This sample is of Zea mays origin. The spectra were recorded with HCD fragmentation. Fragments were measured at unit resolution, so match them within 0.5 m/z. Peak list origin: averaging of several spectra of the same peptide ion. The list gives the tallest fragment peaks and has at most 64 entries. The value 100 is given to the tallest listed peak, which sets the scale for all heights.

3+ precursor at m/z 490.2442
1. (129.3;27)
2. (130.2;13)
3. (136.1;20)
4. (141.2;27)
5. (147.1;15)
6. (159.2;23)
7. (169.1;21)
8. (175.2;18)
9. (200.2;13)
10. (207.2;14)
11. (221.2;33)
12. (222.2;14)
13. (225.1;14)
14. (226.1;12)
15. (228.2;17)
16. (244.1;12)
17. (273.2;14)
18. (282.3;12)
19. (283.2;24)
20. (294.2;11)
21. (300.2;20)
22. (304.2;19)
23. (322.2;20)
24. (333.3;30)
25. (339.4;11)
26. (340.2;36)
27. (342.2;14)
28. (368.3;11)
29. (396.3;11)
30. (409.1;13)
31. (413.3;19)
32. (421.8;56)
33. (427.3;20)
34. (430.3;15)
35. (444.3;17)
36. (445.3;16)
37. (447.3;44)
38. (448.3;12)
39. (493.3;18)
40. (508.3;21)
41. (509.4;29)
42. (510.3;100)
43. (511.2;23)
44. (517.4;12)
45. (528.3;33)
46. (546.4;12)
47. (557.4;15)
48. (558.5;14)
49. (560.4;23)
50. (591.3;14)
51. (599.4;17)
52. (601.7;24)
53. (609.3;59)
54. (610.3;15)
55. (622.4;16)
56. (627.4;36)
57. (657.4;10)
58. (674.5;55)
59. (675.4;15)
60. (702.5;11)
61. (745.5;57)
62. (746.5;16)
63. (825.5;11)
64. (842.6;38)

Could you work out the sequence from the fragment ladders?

Precursor neutral mass is 1467.711 Da (m/z 490.2442, charge state 3+).

y ions: C-terminus first, starting mass water plus a proton (19.018):
y1 147.1: +128.1 = K/Q
y2 333.3: +186.2 = W
y3 447.3: +114.0 = N
y4 560.4: +113.1 = L/I
y5 674.5: +114.1 = N
y6 745.5: +71.0 = A
y7 842.6: +97.1 = P
Subtract the last y ion from the whole peptide (MH+): 626.1 = an open gap

b ladder as read from the N-terminus, with a proton (1.007) as the base:
b? 340.2: +339.2 = an open gap
b? 427.3: +87.1 = S
b? 528.3: +101.0 = T
b? 627.4: +99.1 = V

Together the steps give (339.2 Da)STVPANLNW(K/Q), with each open stretch written as its mass. Each L may be isoleucine.

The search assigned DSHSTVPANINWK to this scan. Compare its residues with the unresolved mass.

339.2 = DSH (calculated 339.118)
The peptide's calculated mass is 1467.711 Da.

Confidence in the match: 99%
Identified fragments: 147.1 is y1; 159.2 is W immonium; 175.2 is a2; 333.3 is y2; 340.2 is b3; 421.8 is y7 2+; 427.3 is b4; 430.3 is y3-NH3; 447.3 is y3; 448.3 is y3 isotope; 510.3 is b5-H2O; 511.2 is b5-H2O isotope; 528.3 is b5; 560.4 is y4; 609.3 is b6-H2O; 610.3 is b6-H2O isotope; 627.4 is b6; 657.4 is y5-NH3; 674.5 is y5; 675.4 is y5 isotope; 745.5 is y6; 746.5 is y6 isotope; 842.6 is y7